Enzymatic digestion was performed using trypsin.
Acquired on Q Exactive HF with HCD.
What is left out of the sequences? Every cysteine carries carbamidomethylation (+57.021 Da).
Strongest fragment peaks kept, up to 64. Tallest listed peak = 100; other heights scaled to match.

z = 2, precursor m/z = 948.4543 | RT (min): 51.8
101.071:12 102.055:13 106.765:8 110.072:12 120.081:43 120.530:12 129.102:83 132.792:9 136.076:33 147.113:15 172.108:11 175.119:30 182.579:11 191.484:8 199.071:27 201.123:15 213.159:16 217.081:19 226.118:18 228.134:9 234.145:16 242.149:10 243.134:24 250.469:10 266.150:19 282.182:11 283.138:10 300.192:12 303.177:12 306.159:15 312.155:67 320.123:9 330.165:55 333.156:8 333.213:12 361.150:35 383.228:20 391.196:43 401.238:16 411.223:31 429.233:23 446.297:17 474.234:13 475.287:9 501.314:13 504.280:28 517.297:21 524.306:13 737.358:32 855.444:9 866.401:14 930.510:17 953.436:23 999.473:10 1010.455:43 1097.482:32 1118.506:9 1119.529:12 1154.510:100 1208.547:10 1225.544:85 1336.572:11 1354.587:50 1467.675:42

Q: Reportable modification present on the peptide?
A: No.

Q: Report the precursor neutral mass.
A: The m/z less the proton mass (1.00728), all multiplied by 2, is 1894.894 Da.

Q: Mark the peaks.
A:
102.055  a(1)
175.119  y(1)
199.071  b(2)-H2O
201.123  SL internal
213.159  LV internal
217.081  b(2)
243.134  LE internal
282.182  SLV-H2O internal
300.192  SLV internal
306.159  y(2)
312.155  b(3)-H2O
330.165  b(3)
401.238  a(4)
411.223  b(4)-H2O
429.233  b(4)
524.306  b(5)-H2O
737.358  y(7)
866.401  y(8)
953.436  y(9)
1010.455  y(10)
1097.482  y(11)
1154.510  y(12)
1225.544  y(13)
1336.572  y(14)-H2O
1354.587  y(14)
1467.675  y(15)

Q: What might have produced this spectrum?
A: ESLVLEAGSGSEGSTSVMR [0.99]